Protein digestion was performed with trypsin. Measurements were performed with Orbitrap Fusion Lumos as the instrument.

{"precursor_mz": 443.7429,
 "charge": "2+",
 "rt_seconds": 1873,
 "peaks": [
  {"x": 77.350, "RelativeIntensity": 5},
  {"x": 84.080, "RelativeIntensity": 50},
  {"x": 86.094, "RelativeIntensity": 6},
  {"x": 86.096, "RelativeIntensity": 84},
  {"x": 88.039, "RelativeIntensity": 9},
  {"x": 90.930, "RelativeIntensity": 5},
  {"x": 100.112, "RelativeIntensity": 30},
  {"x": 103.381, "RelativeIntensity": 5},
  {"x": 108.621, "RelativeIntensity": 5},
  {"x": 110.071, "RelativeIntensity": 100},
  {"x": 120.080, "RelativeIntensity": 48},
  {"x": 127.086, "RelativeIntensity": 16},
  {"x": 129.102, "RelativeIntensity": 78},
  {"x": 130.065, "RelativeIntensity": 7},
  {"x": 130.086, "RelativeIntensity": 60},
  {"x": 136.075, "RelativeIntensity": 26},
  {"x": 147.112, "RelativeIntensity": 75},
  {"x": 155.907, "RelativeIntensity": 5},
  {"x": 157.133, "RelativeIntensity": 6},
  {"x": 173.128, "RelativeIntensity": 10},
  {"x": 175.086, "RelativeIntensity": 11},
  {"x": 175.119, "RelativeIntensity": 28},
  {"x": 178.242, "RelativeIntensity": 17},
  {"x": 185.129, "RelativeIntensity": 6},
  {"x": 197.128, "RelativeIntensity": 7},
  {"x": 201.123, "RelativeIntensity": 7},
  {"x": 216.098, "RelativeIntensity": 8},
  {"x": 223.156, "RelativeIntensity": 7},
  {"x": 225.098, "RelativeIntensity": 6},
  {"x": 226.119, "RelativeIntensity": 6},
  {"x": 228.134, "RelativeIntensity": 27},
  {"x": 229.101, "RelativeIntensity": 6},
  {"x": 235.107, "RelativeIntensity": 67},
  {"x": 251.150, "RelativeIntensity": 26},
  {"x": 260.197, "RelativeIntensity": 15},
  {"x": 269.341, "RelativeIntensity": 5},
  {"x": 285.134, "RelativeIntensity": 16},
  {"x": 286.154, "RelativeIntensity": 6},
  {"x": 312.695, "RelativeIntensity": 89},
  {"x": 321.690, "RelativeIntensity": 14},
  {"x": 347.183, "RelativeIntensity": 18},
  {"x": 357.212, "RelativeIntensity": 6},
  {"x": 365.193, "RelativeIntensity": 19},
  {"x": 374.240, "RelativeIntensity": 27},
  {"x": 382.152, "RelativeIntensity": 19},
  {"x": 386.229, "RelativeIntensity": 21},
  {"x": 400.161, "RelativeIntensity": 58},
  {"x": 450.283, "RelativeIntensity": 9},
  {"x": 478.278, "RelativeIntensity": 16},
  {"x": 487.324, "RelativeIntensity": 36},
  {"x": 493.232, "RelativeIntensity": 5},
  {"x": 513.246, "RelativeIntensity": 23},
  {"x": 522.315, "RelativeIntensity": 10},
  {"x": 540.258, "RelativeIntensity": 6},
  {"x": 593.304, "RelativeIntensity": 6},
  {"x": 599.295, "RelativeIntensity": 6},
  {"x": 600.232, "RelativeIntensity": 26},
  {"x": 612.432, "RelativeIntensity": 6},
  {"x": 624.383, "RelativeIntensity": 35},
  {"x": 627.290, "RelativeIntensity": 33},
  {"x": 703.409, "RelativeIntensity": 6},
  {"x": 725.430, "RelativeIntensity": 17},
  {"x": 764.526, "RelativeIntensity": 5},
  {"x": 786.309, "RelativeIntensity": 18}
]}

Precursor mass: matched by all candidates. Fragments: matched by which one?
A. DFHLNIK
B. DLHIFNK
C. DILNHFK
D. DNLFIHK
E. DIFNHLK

Final answer: A, DFHLNIK. Looking at matched b and y ions, we get 10 for A, 2 for B, 3 for C, 2 for D and 4 for E.

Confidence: 99%
Ion assignments: H immonium = 110.07; y5++ = 312.70; L/I immonium = 86.10; y1-H2O = 129.10; y1 = 147.11; a2 = 235.11; y1-NH3 = 130.09; b3 = 400.16; K-NH3 immonium = 84.08; F immonium = 120.08; y4 = 487.32; y5 = 624.38; b5 = 627.29; internal-LN = 228.13; y3 = 374.24; internal-HL = 251.15; b4 = 513.25; y6++ = 386.23; internal-HLN = 365.19; b3-H2O = 382.15; internal-FH = 285.13; internal-HLNI = 478.28; y2 = 260.20; a1 = 88.04; internal-HL-CO = 223.16; y3-NH3 = 357.21; a5 = 599.30